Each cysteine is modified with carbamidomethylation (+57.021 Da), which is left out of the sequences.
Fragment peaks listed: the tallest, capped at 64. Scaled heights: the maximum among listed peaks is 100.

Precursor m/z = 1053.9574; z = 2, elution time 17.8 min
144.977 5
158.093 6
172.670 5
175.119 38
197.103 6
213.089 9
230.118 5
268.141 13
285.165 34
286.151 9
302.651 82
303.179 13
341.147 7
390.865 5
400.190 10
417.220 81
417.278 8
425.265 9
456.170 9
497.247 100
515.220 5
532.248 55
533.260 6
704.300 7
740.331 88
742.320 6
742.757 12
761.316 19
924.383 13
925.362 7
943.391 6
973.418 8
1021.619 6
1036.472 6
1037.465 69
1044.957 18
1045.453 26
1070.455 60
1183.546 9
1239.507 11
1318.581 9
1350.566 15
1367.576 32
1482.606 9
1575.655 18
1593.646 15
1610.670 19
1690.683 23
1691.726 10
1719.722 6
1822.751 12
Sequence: AGRPDQDQSDLYGGDDNQR (prob. 99%)
Modifications: none
Elemental formula: C83H127N29O36
Calculated monoisotopic mass: 2105.8999 Da
Precursor mass error: +0.2 ppm
Intensity explained: 80%
Cleavages seen: 13 of 18
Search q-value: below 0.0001
Protein: Expressed conserved protein (EmuJ_000573000, A0A068Y567)
Position in protein: 3060-3078
Observed mass: 2105.900 Da
Labelled peaks:
158.093: y1-NH3
175.119: y1
213.089: internal PD
268.141: b3-NH3
285.165: b3
286.151: y2-NH3
303.179: y2
341.147: internal PDQ
400.190: y3-NH3
417.220: y3
456.170: internal PDQD
497.247: b5
515.220: y4-NH3
532.248: y4
704.300: y6
740.331: b7
761.316: y7
924.383: y8
1037.465: y9
1044.957: p-H2O²⁺
1045.453: p-NH3²⁺
1070.455: b10
1183.546: b11
1239.507: y11
1350.566: y12-NH3
1367.576: y12
1482.606: y13
1575.655: b15
1593.646: y14-NH3
1610.670: y14
1690.683: b16
1822.751: y16

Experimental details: The sample analysed here came from Echinococcus multilocularis. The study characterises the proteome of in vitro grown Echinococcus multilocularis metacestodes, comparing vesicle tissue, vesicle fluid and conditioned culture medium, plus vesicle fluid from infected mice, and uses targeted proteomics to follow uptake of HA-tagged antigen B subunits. Sample conditions: material: metacestode vesicle tissue; method: nanoLC C18, Q Exactive, data-dependent label-free. The peptides result from digestion with trypsin. The peptide ions were fragmented by HCD.